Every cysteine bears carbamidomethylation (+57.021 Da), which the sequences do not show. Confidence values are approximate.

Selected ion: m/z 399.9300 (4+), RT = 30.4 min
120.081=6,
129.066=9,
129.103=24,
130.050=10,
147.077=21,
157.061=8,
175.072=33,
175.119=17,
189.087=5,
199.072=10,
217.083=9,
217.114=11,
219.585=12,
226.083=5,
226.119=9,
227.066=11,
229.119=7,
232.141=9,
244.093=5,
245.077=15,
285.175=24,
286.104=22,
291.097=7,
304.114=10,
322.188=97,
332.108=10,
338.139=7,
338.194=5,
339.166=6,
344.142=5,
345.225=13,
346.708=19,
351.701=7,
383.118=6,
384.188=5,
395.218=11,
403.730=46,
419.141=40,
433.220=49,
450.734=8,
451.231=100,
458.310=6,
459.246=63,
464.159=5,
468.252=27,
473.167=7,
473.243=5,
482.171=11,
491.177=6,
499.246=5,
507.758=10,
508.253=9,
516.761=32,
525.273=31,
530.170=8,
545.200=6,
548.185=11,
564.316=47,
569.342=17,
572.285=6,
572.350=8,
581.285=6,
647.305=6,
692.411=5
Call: SSEDENENKIEFR (very likely, 90%)
Mods: none | Elemental formula: C65H101N19O28 | Calculated monoisotopic mass: 1595.7063 Da | Precursor mass error: -9.7 ppm | Backbone bonds with an ion: 11 of 12 | Protein match: BTB/POZ domain-containing protein KCTD3 (KCTD3, Q9Y597) | Neutral mass: 1595.691 Da | Residues whose order the peaks leave open: none
Fragment matches: imm(F) (120.081), a2 (147.077), b2-18 (157.061), b2 (175.072), y1 (175.119), SE-28 internal (189.087), SE-18 internal (199.072), SE internal (217.083), y3-18^2 (217.114), EN-18 internal (226.083), y3^2 (226.119), ED-18 internal (227.066), EN internal (244.093), ED internal (245.077), b3-18 (286.104), b3 (304.114), y2 (322.188), SED internal (332.108), y5-17^2 (338.194), y5^2 (346.708), y6-17^2 (395.218), y6^2 (403.730), b4 (419.141), y3-18 (433.220), y3 (451.231), y7-18^2 (459.246), y7^2 (468.252), y8-17^2 (516.761), y8^2 (525.273), b5-18 (530.170), b5 (548.185), y4 (564.316), y9-17^2 (581.285), y10^2 (647.305), y5 (692.411)

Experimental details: The sample comes from Homo sapiens. Cleavage enzyme: trypsin. Fragmentation used: HCD.